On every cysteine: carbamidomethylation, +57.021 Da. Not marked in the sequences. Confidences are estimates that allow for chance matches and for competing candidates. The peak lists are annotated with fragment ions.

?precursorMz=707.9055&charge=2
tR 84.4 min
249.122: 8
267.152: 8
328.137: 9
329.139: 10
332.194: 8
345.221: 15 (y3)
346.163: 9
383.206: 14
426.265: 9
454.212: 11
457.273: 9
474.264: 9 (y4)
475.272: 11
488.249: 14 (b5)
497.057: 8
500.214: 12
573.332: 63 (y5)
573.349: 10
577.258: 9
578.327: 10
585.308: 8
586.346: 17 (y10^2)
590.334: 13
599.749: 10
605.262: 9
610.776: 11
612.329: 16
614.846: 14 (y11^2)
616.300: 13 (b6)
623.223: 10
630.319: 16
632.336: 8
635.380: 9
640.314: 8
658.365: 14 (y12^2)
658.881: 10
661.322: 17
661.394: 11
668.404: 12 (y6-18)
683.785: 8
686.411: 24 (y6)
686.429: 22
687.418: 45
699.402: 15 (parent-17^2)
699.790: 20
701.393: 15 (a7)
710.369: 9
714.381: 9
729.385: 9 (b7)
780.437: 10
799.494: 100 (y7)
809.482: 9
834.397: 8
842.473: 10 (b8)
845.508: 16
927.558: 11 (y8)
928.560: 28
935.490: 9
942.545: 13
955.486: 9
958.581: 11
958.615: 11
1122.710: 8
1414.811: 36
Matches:
1) VSGPFQIIVEGIR	99%
Elemental formula: C65H107N17O18; Calculated monoisotopic mass: 1413.7980 Da; Precursor mass error: -1.1 ppm; Bonds covered: 9 of 12; Source protein: Zonadhesin-like (LOC116037329, A0A8D0ARM6); Neutral mass: 1413.796 Da; Residues the ladder does not order: P4-F5, G11-R13

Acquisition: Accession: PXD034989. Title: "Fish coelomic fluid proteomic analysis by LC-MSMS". Digested with trypsin. Spectrometer: timsTOF Pro.